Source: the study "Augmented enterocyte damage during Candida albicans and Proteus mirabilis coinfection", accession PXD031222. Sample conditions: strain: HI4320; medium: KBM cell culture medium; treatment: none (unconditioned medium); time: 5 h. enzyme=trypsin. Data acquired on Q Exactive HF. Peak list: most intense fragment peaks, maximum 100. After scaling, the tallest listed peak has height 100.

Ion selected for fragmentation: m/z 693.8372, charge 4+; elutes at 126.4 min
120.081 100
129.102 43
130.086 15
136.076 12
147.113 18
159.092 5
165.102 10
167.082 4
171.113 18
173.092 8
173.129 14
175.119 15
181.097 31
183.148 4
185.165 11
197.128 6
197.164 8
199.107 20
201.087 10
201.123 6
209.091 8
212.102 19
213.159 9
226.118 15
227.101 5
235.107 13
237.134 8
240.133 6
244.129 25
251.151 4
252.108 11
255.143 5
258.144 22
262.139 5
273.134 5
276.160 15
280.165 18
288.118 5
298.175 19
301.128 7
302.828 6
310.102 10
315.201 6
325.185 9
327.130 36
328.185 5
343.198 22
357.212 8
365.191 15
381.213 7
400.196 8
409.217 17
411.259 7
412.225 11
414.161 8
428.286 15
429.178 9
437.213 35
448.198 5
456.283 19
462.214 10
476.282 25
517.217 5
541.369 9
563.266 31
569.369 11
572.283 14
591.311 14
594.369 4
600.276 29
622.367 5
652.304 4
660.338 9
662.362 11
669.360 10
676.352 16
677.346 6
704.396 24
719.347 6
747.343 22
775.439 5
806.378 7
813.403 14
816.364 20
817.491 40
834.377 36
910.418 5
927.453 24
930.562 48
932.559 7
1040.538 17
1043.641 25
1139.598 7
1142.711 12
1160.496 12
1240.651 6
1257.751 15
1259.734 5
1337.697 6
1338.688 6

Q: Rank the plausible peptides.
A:
  AEVHYFSPNDFQPTVINHITGEEK, very high

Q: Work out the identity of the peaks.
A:
147.113 y1 +K
276.160 y2 +E
462.214 y4 +GE
563.266 y5 +T
676.352 y6 +I
813.403 y7 +H
927.453 y8 +N
1040.538 y9 +I
1139.598 y10 +V
1240.651 y11 +T
1337.697 y12 +P
669.360 y12(2+)
201.087 b2 +AE
437.213 b4 +VH
600.276 b5 +Y
747.343 b6 +F
834.377 b7 +S
1160.496 b10 +PND
129.102 y1-18
130.086 y1-17
258.144 y2-18
273.134 y5-18(2+)
910.418 y8-17
816.364 b7-18
173.092 a2
409.217 a4
572.283 a5
719.347 a6
806.378 a7
280.165 internal-PTV-18
288.118 internal-TGE
298.175 internal-PTV
327.130 internal-PND
365.191 internal-INH
400.196 internal-VHY
411.259 internal-PTVI
414.161 internal-SPND
448.198 internal-HYF
662.362 internal-PTVINH
120.081 immonium F
136.076 immonium Y
1338.688 y12 M+1
Another precursor seems to contribute: KDVIILLDSITR, 2+, precursor 693.42. Ions: y1 175.119, b2 244.129, b3 343.198, b4 456.283, y4 476.282, b5 569.369, y5 591.311, y6 704.396, y8 930.562, y9 1043.641, y10 1142.711